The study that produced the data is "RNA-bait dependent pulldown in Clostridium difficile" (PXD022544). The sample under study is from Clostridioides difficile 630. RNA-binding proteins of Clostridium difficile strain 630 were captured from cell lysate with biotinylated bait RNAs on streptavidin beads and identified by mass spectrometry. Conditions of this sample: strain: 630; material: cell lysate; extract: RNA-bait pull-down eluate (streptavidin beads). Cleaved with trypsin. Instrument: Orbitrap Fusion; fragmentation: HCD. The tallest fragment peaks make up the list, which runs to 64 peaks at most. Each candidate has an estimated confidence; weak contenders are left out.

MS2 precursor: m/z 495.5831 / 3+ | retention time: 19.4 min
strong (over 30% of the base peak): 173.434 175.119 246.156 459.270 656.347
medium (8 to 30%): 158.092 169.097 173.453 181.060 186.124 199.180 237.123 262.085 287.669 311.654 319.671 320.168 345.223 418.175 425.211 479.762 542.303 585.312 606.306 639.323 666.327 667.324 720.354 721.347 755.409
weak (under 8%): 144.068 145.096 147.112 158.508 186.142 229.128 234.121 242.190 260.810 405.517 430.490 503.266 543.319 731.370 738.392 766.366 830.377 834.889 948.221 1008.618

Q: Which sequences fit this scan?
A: LKNM[Oxidation]YVNM[Oxidation]NVAR (near certain, 99%)

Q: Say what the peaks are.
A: y1 (175.12) | y2 (246.16) | y3 (345.22) | y4 (459.27) | y5 (606.31) | y6 (720.35) | b2 (242.19) | b4 (503.27) | b5 (666.33) | y1-NH3 (158.09) | y2-NH3 (229.13) | y5-CH4SO (542.30) | y6-CH4SO (656.35)